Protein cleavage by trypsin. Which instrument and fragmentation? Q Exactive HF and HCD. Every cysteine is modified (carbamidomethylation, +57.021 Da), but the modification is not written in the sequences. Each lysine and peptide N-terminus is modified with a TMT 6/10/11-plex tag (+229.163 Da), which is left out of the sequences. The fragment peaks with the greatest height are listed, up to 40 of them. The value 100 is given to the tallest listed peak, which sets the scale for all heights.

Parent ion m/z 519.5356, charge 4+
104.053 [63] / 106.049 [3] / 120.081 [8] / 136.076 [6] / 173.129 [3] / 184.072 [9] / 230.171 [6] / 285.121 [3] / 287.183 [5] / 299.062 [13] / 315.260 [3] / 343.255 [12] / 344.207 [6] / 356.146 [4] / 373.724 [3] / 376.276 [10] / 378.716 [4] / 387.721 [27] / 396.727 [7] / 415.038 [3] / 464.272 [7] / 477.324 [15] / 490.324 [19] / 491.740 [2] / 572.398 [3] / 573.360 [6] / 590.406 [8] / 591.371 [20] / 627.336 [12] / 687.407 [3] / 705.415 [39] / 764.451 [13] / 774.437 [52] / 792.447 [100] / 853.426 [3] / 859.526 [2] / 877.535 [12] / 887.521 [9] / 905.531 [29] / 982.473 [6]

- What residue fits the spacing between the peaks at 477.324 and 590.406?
  The two peaks differ by 113.082; this matches leucine or isoleucine (L/I), residue mass 113.084.

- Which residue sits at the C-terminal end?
  Lysine, written K.

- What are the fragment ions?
  104.053 = M immonium; 120.081 = F immonium; 136.076 = Y immonium; 230.171 = cleaved tag; 356.146 = internal PEE; 376.276 = y1; 464.272 = b2; 477.324 = y2; 572.398 = y3-H2O; 590.406 = y3; 627.336 = b3; 853.426 = b5; 982.473 = b6

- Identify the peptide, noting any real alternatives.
  SFYPEEVSSMVLTK [99%]

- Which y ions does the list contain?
  y1, y2 and y3.

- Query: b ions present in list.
  b2, b3, b5 and b6.

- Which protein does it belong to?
  Heat shock cognate 71 kDa protein (Hspa8, P63018), residues 113 to 126; number of other genes with the same peptide: 4.

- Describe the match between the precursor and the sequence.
  The error is +3.4 ppm relative to the theoretical m/z of 519.5338.